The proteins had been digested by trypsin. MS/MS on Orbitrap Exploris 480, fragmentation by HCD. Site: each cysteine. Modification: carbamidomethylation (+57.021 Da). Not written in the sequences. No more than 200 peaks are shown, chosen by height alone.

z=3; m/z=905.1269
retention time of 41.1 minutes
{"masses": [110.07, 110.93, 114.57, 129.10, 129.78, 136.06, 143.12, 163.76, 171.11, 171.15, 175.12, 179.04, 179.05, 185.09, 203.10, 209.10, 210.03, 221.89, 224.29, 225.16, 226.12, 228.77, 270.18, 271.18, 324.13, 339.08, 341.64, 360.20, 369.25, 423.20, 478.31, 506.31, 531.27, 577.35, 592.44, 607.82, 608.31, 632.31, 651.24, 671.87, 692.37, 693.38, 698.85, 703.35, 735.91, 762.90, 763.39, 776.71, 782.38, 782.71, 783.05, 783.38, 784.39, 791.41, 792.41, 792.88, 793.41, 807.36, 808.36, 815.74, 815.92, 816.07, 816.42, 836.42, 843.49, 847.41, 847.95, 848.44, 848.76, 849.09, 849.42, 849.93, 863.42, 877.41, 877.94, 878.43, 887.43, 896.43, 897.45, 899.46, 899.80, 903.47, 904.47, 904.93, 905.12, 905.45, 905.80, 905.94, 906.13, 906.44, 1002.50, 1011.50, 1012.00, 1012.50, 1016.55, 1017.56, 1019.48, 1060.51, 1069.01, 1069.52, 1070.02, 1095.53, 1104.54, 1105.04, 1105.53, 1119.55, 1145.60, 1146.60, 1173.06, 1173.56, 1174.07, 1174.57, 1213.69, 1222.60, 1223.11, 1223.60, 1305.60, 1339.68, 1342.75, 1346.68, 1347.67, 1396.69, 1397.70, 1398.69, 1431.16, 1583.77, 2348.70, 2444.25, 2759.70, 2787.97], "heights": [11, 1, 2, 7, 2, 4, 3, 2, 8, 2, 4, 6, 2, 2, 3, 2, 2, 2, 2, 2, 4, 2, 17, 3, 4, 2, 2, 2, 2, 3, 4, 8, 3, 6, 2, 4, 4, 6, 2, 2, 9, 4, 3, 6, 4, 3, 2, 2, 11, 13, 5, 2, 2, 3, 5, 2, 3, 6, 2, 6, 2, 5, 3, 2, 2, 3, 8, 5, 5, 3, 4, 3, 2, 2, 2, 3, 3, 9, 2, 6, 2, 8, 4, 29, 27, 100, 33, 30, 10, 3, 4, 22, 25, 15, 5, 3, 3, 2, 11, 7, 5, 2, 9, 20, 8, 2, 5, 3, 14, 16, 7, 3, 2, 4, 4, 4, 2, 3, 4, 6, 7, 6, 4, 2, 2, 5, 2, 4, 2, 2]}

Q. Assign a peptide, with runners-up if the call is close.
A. AVVVHADPDDLGKGGHELSLATGNAGGR (confidence 0.99)

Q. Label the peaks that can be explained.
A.
110.07 → Imm-H
143.12 → a2
171.11 → b2
175.12 → y1
209.10 → int. HA
270.18 → b3
271.18 → b3 13C
324.13 → int. HAD
360.20 → y4
369.25 → b4
423.20 → int. VHAD
478.31 → a5
506.31 → b5
531.27 → y6
577.35 → b6
632.31 → y7
692.37 → b7
693.38 → b7 13C
698.85 → y15++
703.35 → y8
762.90 → y16++
763.39 → y16++ 13C
791.41 → y17++
816.42 → y9
847.95 → y18++
897.45 → b18-NH3++
899.46 → p-NH3+++
899.80 → p-NH3+++ 13C
903.47 → y10
904.47 → y10 13C
905.12 → p+++
1002.50 → y21-H2O++
1011.50 → y21++
1012.00 → y21++ 13C
1012.50 → y21++ 13C2
1016.55 → y11
1019.48 → b10
1060.51 → y22-NH3++
1069.01 → y22++
1069.52 → y22++ 13C
1070.02 → y22++ 13C2
1095.53 → y23-H2O++
1104.54 → y23++
1105.04 → y23++ 13C
1105.53 → y23++ 13C2
1145.60 → y12
1146.60 → y12 13C
1173.06 → y24++
1173.56 → y24++ 13C
1174.07 → y24++ 13C2
1174.57 → y24++ 13C3
1222.60 → y25++
1223.11 → y25++ 13C
1223.60 → y25++ 13C2
1339.68 → y14
1396.69 → y15
1397.70 → y15 13C